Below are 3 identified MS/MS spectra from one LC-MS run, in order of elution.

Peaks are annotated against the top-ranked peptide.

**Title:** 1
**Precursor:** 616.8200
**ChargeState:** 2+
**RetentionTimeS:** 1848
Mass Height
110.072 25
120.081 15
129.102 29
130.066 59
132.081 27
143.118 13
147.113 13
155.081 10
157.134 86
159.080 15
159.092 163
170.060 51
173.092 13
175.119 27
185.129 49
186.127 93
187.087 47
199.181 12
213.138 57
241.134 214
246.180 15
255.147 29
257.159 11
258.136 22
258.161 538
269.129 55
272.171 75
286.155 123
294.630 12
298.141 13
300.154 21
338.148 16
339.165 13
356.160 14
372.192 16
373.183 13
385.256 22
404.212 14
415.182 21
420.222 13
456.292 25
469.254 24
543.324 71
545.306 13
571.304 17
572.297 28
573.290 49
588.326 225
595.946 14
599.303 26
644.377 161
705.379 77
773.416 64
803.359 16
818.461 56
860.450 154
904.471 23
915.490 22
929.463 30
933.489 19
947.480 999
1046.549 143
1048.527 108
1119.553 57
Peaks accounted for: 175.119 y1, 272.171 y2, 385.256 y3, 456.292 y4, 543.324 y5, 644.377 y6, 773.416 y7, 860.450 y8, 947.480 y9, 1046.549 y10, 286.155 b2, 373.183 b3, 255.147 y2-NH3, 929.463 y9-H2O, 258.161 a2, 157.134 int. AL-CO, 185.129 int. AL, 159.092 imm(W)
Putative peptide: WVSSETSALPR
Probability: 99%
Mods: none; Chemical formula: C54H85N15O18; Precursor error: +4.7 ppm

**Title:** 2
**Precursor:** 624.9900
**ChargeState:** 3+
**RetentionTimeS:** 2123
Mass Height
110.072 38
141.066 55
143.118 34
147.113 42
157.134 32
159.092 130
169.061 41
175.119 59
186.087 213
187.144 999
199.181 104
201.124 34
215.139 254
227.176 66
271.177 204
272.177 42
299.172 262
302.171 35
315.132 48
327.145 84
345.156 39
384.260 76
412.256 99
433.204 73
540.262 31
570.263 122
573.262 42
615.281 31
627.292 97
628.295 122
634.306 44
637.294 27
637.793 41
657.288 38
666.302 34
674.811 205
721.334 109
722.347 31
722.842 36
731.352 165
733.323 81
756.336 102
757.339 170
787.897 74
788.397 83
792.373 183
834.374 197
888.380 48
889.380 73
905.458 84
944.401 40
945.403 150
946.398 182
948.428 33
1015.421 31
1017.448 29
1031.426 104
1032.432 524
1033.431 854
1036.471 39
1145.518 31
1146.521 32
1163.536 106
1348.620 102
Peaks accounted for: 147.113 y1, 433.204 y4, 570.263 y5, 733.323 y6, 834.374 y7, 1163.536 y10, 1348.620 y12, 674.811 y12²⁺, 731.352 y13²⁺, 787.897 y14²⁺, 186.087 b3, 299.172 b4, 412.256 b5, 1145.518 y10-H2O, 573.262 y10-H2O²⁺, 637.294 y11-H2O²⁺, 637.793 y11-NH3²⁺, 666.302 y12-NH3²⁺, 722.347 y13-H2O²⁺, 722.842 y13-NH3²⁺, 271.177 a4, 384.260 a5, 302.171 int. SIT, 315.132 int. GQE, 110.072 imm(H), 788.397 y14²⁺ M+1, 1146.521 y10-H2O M+1
Putative peptide: GGAIIIGQESITYHNGDK
Probability: 99%
Mods: none; Chemical formula: C81H129N23O28; Precursor error: +5.6 ppm; Protein's organism: Homo sapiens

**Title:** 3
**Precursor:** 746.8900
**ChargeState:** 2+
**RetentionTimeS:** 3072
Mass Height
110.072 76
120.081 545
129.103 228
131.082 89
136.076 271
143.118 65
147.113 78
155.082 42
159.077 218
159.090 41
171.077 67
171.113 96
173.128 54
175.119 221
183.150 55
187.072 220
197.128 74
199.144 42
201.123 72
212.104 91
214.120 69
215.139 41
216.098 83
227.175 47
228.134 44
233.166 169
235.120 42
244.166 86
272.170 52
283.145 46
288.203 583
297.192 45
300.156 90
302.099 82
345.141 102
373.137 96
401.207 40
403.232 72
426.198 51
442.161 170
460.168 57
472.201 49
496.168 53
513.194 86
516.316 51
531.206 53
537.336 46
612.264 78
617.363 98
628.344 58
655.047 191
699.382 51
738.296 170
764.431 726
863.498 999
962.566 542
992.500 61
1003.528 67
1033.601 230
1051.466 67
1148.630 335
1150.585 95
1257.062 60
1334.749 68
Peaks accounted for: 175.119 y1, 288.203 y2, 403.232 y3, 516.316 y4, 617.363 y5, 764.431 y6, 863.498 y7, 962.566 y8, 1033.601 y9, 1148.630 y10, 159.077 b2, 216.098 b3, 345.141 b4, 460.168 b5, 531.206 b6, 442.161 b5-H2O, 513.194 b6-H2O, 612.264 b7-H2O, 131.082 a2, 143.118 int. AV-CO, 171.113 int. AV, 187.072 int. GE, 197.128 int. TI-H2O, 199.144 int. VV, 215.139 int. TI, 302.099 int. GED, 373.137 int. AGED, 120.081 imm(F)
Putative peptide: SAGEDAVVFTIDLR
Probability: 99%
Mods: none; Chemical formula: C65H105N17O23; Precursor error: +5.7 ppm; Protein's organism: Homo sapiens

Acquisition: Sample source (organism): Homo sapiens. Fragmented by HCD.